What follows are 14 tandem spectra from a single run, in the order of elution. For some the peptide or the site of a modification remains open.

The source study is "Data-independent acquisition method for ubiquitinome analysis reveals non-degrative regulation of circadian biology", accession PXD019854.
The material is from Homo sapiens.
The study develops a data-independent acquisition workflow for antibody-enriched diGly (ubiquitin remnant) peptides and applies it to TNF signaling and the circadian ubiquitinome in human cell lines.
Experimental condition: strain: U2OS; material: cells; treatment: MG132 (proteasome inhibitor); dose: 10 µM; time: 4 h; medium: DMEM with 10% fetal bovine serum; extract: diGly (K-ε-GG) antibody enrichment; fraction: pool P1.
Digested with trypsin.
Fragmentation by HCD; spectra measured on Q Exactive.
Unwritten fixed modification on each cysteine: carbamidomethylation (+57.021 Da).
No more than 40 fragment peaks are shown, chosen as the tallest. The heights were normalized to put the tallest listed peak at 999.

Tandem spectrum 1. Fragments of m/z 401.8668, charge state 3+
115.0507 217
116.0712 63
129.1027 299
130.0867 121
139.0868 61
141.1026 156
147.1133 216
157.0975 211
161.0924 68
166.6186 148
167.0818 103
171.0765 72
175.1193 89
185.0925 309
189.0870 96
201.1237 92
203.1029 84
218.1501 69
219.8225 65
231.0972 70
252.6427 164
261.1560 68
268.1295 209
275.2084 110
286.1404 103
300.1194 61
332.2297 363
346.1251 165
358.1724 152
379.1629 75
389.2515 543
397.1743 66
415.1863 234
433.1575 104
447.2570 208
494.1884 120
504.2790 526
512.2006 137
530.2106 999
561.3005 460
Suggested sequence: GELDDNGDLKK
Probability: 90%
Mass error: +0.6 ppm | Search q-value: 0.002 | Order not fixed by the main ion series: G1-D4, N6-L9
Peak labels:
y1-18	129.1027
y1-17	130.0867
y1	147.1133
y2	275.2084
int GDL	286.1404
b4-18	397.1743
b4	415.1863
b5-18	512.2006
b5	530.2106

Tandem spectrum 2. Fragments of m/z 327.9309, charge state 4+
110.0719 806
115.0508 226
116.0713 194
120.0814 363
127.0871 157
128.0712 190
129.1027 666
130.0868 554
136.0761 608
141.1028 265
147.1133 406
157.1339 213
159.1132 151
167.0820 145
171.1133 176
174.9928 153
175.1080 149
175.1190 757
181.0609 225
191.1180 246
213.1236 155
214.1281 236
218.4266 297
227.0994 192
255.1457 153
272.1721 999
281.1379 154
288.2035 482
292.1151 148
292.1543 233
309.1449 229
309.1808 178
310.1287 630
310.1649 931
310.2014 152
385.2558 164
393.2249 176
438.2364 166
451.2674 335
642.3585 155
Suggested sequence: VSTHK[GG]GAELPR
Probability: 90%
Mass error: -0.1 ppm | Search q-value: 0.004 | Order not fixed by the main ion series: V1-K5, G6-E8
Peak labels:
Imm-H	110.0719
a2	159.1132
y1	175.1190
y2-17	255.1457
y2	272.1721
y3	385.2558
y6	642.3585

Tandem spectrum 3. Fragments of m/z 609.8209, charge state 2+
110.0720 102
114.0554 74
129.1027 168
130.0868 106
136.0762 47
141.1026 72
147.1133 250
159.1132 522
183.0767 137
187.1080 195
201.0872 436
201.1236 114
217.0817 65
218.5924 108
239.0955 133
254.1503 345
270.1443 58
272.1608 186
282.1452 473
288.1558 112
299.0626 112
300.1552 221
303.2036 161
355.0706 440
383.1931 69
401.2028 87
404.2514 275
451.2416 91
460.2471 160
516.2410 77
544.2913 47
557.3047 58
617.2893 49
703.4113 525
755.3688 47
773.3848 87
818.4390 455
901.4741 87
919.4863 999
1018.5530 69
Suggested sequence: [Acetyl]-ASVTDGK[GG]TGVK
Probability: 99%
Mass error: +1.7 ppm | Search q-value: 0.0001 | Order not fixed by the main ion series: G6-K7, G9-V10
Peak labels:
b1	114.0554
y1-18	129.1027
y1-17	130.0868
y1	147.1133
int SV-28	159.1132
b2-18	183.0767
int SV	187.1080
b2	201.0872
int VT	201.1236
int TD	217.0817
int SVT-18	270.1443
a3	272.1608
b3-18	282.1452
int SVT	288.1558
b3	300.1552
y3	303.2036
b4-18	383.1931
b4	401.2028
y4	404.2514
y8-18^2	451.2416
y8^2	460.2471
int TDGK[GG]	516.2410
y10-18^2	544.2913
y6	703.4113
y7	818.4390
y8-18	901.4741
y8	919.4863
y9	1018.5530

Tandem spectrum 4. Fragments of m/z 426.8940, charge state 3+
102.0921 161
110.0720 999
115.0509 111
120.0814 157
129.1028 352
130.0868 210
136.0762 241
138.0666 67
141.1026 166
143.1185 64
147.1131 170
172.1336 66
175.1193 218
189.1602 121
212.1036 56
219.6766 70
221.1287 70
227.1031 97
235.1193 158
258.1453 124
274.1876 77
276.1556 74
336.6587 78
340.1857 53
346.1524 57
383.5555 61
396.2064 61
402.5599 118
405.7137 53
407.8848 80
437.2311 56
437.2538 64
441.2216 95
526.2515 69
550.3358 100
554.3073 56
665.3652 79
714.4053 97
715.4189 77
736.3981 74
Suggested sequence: K[GG]YHADLYVR
Probability: 99%
Mass error: +6.6 ppm | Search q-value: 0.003 | Order not fixed by the main ion series: K1-Y2
Peak labels:
Imm-H	110.0720
Imm-Y	136.0762
y1	175.1193
y2	274.1876
y7^2	437.2311
y3	437.2538
y4	550.3358
y5	665.3652
y6	736.3981

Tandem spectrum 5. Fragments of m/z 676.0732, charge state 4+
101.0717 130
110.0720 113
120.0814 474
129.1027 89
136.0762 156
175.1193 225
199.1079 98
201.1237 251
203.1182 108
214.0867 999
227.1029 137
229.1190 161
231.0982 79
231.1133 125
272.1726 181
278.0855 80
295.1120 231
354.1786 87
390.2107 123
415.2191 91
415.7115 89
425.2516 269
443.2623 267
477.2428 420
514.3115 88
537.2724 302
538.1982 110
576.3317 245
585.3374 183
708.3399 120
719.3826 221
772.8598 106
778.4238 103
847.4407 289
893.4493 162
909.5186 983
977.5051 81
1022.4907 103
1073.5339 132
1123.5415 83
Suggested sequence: FM[Oxidation]QDPSLVGHTGLDNPEQK[GG]SSQR
Probability: 90%
Mass error: +2.8 ppm | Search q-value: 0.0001 | Order not fixed by the main ion series: F1-M2, Q3-D4, P5-N15, P16-E17, S21-Q22
Peak labels:
Imm-Q	101.0717
Imm-H	110.0720
Imm-F	120.0814
y1	175.1193
b2-64	231.1133
b2	295.1120
y3	390.2107
y6-18^2	415.2191
y6-17^2	415.7115
y4	477.2428
y8^2	537.2724
b4	538.1982
y5	719.3826
y6	847.4407
y8	1073.5339

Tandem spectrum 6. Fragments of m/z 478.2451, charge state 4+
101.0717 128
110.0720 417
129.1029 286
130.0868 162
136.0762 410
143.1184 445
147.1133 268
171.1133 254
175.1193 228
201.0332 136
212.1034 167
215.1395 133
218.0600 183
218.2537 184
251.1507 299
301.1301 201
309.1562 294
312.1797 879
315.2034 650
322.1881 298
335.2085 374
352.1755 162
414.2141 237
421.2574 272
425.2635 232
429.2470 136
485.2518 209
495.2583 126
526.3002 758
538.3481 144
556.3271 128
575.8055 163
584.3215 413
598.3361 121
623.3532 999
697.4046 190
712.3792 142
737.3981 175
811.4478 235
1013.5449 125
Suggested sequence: GCEIDLK[GG]EQGQLLHR
Probability: 90%
Mass error: +1.9 ppm | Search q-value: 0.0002 | Order not fixed by the main ion series: G1-C2, E3-Q11
Peak labels:
Imm-Q	101.0717
Imm-H	110.0720
y1	175.1193
b2	218.0600
y2	312.1797
y3	425.2635
y4	538.3481
Likely co-fragmented peptide: VAIHYINPPNPAK, charge 3, m/z 478.60; its peaks: y1 147.1133, b2 171.1133, y3 315.2034, b4 421.2574, y4 429.2470, y5 526.3002, b5 584.3215, y6 623.3532, b6 697.4046, y7 737.3981, b7 811.4478, y9 1013.5449

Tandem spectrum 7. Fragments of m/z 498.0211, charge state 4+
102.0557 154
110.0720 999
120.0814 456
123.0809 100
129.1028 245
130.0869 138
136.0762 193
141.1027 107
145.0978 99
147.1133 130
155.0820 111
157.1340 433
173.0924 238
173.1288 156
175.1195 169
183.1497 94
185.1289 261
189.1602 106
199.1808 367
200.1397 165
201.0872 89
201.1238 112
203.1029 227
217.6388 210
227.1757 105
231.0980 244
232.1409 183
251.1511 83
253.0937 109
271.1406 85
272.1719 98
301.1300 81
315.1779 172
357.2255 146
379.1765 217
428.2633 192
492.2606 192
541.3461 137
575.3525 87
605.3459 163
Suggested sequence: LATELYHQK[GG]SVLIM[Oxidation]GR
Probability: 90%
Mass error: +2.0 ppm | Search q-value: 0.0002 | Order not fixed by the main ion series: L1-A2, T3-V11
Peak labels:
Imm-E	102.0557
Imm-H	110.0720
Imm-Y	136.0762
a2	157.1340
y1	175.1195
b2	185.1289
y2	232.1409
y3-64	315.1779
y3	379.1765
y4-64	428.2633
y4	492.2606
y5-64	541.3461
y5	605.3459

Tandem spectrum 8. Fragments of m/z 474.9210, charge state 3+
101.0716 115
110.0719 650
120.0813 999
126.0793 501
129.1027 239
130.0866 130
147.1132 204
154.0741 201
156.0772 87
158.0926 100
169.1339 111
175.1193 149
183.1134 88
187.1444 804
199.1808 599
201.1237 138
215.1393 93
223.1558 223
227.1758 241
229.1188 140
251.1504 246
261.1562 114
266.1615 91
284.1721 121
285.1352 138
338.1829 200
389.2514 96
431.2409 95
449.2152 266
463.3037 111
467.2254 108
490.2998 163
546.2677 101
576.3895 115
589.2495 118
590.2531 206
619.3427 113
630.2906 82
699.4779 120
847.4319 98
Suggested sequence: LLLDDSFETK[GG]K
Probability: 99%
Mass error: +0.7 ppm | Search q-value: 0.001 | Order not fixed by the main ion series: L3-F7
Peak labels:
Imm-F	120.0813
y1-18	129.1027
y1-17	130.0866
y1	147.1132
a2	199.1808
b2	227.1758
y2	389.2514
y3	490.2998
y4	619.3427

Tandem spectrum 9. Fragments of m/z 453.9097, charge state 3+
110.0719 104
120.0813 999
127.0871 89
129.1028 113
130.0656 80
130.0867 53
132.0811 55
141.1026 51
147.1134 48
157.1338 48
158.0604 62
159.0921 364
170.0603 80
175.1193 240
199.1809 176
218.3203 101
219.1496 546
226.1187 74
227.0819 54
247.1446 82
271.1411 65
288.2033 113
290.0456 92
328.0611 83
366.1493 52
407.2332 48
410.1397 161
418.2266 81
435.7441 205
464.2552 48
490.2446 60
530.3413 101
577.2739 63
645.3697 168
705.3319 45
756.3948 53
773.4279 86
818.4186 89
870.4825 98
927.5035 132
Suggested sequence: FVWGPQDK[GG]LR
Probability: 99%
Mass error: -1.7 ppm | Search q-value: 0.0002 | Order not fixed by the main ion series: F1-V2
Peak labels:
Imm-F	120.0813
Imm-W	159.0921
y1	175.1193
a2	219.1496
int PQ	226.1187
b2	247.1446
y2	288.2033
y6^2	435.7441
y7^2	464.2552
b4	490.2446
y3	530.3413
y4	645.3697
y5-17	756.3948
y5	773.4279
y6	870.4825
y7	927.5035

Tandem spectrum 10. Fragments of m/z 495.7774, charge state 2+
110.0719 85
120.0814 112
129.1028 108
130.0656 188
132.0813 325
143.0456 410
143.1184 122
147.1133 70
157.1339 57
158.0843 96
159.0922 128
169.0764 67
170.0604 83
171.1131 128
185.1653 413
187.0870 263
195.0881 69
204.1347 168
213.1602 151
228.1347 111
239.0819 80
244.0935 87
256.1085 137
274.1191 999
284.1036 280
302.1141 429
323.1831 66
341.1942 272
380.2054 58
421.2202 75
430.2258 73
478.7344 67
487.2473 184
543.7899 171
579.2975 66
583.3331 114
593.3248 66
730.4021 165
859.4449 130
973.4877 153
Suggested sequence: VALQWM[Oxidation]VK
Probability: 90%
Mass error: +3.5 ppm | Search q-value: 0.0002 | Order not fixed by the main ion series: V1-A2, L3-Q4, W5-V7
Peak labels:
y1-18	129.1028
a2	143.1184
y1	147.1133
Imm-W	159.0922
b2	171.1131
y4	579.2975

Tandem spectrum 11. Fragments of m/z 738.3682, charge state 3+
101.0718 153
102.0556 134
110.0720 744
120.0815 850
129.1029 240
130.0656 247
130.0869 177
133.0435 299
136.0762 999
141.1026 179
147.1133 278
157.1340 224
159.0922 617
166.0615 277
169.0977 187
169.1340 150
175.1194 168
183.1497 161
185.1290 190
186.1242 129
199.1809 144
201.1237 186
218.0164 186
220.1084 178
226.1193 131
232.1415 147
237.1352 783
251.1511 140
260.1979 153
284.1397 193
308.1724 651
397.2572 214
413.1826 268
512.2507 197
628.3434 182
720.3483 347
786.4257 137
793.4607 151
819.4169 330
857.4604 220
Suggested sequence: VHAPWEVLCTYAEIM[Oxidation]HIK
Probability: 99%
Mass error: +0.8 ppm | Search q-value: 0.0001 | Order not fixed by the main ion series: V1-H2, P4-E6, L8-Y11, E13-M15
Peak labels:
Imm-E	102.0556
Imm-H	110.0720
y1-18	129.1029
y1-17	130.0869
Imm-C(cam)	133.0435
Imm-Y	136.0762
int AP-28	141.1026
y1	147.1133
Imm-W	159.0922
int AP	169.0977
b2	237.1352
int HI	251.1511
y2	260.1979
int PW	284.1397
b3	308.1724
y3	397.2572
int PWE	413.1826
int PWEV	512.2507
b6	720.3483
y6	786.4257
y7-64	793.4607
b7	819.4169
y7	857.4604

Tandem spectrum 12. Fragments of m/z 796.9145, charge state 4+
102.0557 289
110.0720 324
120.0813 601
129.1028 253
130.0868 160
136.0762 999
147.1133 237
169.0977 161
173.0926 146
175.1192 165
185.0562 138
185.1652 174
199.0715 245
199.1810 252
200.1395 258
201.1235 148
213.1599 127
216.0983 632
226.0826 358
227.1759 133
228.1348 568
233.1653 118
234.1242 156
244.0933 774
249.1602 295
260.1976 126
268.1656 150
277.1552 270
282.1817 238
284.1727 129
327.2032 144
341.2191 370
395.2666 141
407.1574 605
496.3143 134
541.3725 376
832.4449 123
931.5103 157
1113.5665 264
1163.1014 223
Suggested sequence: NEYLLNLVATNAHLDHYYQEELPALLK
Probability: 90%
Mass error: +1.5 ppm | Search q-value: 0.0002 | Order not fixed by the main ion series: N1-E2, L4-L7, A9-L22, P23-L25
Peak labels:
Imm-E	102.0557
Imm-H	110.0720
y1-18	129.1028
y1-17	130.0868
Imm-Y	136.0762
y1	147.1133
int PA	169.0977
int AT	173.0926
int LV-28	185.1652
int LL-28	199.1810
int LN-28	200.1395
int LV	213.1599
a2	216.0983
b2-18	226.0826
int LL	227.1759
int LN	228.1348
b2	244.0933
int YL-28	249.1602
y2	260.1976
int YL	277.1552
int LPA	282.1817
int NLV	327.2032
int LLN	341.2191
int LPAL	395.2666
b3	407.1574
y5	541.3725
y19^2	1113.5665
y20^2	1163.1014

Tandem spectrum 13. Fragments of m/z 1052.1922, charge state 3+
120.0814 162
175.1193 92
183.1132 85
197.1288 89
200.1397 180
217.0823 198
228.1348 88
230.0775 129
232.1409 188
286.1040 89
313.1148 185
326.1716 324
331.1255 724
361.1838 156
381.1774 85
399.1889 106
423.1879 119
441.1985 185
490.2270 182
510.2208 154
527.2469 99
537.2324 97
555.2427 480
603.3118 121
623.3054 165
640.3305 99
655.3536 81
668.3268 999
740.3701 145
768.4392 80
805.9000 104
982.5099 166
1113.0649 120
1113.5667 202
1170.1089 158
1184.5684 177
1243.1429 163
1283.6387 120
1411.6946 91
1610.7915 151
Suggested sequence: QVFTSEK[GG]FLVM[Oxidation]ASEDALCTVLHLTER
Probability: 60%
Peak labels:
Imm-F	120.0814
y1	175.1193
a2	200.1397
b2	228.1348
y5	655.3536
y6	768.4392

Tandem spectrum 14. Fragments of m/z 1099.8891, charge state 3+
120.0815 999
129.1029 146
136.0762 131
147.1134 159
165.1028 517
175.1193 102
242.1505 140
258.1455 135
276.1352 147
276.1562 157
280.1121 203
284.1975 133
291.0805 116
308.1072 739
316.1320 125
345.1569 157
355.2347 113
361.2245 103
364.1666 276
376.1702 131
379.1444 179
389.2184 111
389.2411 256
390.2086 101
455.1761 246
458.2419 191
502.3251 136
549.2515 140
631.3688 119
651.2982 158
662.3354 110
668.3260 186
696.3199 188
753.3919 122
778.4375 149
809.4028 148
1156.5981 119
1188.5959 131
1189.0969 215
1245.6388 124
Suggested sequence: FCFAGLLIGQTEVDIM[Oxidation]SHATQAIFEILEK
Probability: 90%
Mass error: -0.2 ppm | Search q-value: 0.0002 | Order not fixed by the main ion series: F1-C2, A4-L6, G9-I23
Peak labels:
Imm-F	120.0815
y1-18	129.1029
y1	147.1134
int AGL	242.1505
y2-18	258.1455
int FAG	276.1352
y2	276.1562
a2	280.1121
int GLL	284.1975
b2	308.1072
int AGLL	355.2347
int CFA	379.1444
int FAGL	389.2184
y3	389.2411
b3	455.1761
y4	502.3251
y5	631.3688
a6	668.3260
b6	696.3199
y6	778.4375
b7	809.4028
y21-64^2	1156.5981
y21^2	1188.5959
y21^2 M+1	1189.0969